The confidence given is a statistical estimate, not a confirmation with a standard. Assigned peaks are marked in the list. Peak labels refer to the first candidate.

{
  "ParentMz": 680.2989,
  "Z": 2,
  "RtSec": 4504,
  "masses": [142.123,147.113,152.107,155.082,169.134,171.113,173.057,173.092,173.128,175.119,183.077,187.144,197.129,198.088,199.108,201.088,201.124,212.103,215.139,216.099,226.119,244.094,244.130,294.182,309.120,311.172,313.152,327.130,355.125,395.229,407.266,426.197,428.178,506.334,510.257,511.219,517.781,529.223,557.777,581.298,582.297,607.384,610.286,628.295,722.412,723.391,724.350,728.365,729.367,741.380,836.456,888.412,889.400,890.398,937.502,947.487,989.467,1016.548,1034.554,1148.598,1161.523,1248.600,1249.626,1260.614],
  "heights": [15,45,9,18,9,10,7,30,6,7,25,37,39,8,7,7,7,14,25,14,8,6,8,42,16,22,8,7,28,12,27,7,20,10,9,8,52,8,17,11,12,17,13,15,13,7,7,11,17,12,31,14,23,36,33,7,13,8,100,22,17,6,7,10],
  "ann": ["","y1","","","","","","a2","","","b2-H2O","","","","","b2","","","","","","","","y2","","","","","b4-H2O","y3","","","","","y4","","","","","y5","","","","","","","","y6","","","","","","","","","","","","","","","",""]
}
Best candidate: EAGDVC(+57.02)FADTFK
Est. probability: 99%
Not ruled out: none close
Chemical formula: C59H86N14O21S
Backbone bonds with an ion: 7 of 11
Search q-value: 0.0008
Protein's organism: Bombyx mori

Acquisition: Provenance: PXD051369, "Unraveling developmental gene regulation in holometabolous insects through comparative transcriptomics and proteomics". Material from Bombyx mori was analysed. Recorded for this sample: material: whole animal; time: pupa, day 3 post-pupation; stage: pupa. Cleaved with trypsin. Tandem mass spectra were obtained on Orbitrap Exploris 480 by means of HCD fragmentation.